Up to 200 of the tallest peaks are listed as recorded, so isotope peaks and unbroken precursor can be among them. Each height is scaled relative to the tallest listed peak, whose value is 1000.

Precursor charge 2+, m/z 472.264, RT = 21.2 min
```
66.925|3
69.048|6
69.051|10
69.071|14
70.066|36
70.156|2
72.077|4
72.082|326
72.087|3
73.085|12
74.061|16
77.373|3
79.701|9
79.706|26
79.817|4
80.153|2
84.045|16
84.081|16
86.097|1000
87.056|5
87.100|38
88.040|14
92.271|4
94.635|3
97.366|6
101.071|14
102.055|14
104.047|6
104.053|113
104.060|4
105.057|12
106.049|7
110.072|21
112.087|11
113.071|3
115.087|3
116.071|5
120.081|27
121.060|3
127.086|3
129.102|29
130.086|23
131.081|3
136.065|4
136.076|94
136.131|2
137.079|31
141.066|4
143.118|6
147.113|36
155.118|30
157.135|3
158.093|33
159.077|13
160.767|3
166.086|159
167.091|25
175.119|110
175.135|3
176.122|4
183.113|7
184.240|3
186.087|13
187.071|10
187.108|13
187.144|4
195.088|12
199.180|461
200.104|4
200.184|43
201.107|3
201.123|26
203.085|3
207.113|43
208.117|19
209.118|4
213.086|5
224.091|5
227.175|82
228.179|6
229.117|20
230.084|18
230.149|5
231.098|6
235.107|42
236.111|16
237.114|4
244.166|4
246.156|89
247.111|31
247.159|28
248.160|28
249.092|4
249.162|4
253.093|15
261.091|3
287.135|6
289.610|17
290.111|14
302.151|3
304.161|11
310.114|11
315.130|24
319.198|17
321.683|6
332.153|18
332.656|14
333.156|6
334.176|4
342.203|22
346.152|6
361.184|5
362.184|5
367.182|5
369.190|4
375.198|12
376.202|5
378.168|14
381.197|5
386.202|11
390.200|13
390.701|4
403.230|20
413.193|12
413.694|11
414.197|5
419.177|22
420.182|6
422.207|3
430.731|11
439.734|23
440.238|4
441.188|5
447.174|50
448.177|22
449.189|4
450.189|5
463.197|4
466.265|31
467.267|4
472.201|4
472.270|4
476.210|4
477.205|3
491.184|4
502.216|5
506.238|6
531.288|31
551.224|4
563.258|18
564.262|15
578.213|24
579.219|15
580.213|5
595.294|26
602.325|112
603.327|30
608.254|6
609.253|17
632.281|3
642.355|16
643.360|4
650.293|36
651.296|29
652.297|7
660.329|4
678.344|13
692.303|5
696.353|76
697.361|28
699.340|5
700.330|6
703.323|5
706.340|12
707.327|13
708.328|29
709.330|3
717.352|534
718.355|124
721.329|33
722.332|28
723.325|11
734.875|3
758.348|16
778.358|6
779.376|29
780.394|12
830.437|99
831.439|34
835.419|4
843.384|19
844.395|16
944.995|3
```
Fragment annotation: 72.08 (immonium V), 73.09 (immonium V isotope), 84.05 (immonium E-H2O), 86.10 (immonium L/I), 87.10 (immonium L/I isotope), 88.04 (immonium D), 101.07 (immonium Q), 102.06 (immonium E), 112.09 (immonium R-NH3), 158.09 (y(1)-NH3), 159.08 (int(DA-CO)), 175.12 (y(1)), 176.12 (y(1) isotope), 187.07 (int(DA)), 199.18 (a(2)), 200.10 (int(AQ)), 200.18 (a(2) isotope), 201.12 (int(ID-CO)), 227.18 (b(2)), 228.18 (b(2) isotope), 229.12 (int(ID)), 287.14 (y(2)-NH3), 304.16 (y(2)), 315.13 (int(DAQ)), 342.20 (b(3)), 386.20 (y(3)-NH3), 403.23 (y(3)), 414.20 (int(DAQV)), 531.29 (y(4)), 602.33 (y(5)), 603.33 (y(5) isotope), 699.34 (y(6)-H2O), 700.33 (y(6)-NH3), 717.35 (y(6)), 718.36 (y(6) isotope), 830.44 (y(7)), 831.44 (y(7) isotope)
Potential peptides:
1. IIDAQVER - near certain
Mods: none | Calculated monoisotopic mass: 942.5134 Da | Matched intensity: 59% | Backbone bonds with an ion: 7 of 7 | Protein's organism: Paracoccus denitrificans | Precursor neutral mass: 942.513 Da | Order not fixed by the main ion series: none

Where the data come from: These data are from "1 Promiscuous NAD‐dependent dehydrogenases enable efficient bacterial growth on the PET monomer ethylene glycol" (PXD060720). organism=Paracoccus denitrificans SD1. Experimental condition: material: cells. Proteolysis: trypsin. Run on Orbitrap Exploris 480, fragmented with HCD.